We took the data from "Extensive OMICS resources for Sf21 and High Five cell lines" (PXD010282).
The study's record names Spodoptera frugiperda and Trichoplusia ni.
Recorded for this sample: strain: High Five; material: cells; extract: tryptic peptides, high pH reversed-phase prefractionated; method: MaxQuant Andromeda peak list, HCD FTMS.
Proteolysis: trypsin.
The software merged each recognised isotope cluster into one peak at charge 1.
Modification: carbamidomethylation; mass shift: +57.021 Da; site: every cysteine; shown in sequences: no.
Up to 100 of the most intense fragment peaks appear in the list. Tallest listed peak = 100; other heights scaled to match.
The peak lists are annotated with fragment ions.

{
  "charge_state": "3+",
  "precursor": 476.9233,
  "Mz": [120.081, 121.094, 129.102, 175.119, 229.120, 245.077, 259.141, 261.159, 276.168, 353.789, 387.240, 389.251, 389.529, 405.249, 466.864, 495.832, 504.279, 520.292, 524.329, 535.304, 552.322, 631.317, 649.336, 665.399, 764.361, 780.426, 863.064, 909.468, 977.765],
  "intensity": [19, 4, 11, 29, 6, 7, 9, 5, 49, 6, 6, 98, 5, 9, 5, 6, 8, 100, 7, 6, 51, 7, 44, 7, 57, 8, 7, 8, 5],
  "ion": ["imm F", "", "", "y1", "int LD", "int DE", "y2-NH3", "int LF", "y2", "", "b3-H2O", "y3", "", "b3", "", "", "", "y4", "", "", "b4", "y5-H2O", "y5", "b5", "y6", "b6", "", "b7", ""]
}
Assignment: KYLFLDEMLTR
Conf.: 99%
Modified residues: none | Calculated monoisotopic mass: 1427.7483 Da | Precursor mass error: -0.1 ppm | Intensity explained: 88% | Cleavages seen: 8 of 10 | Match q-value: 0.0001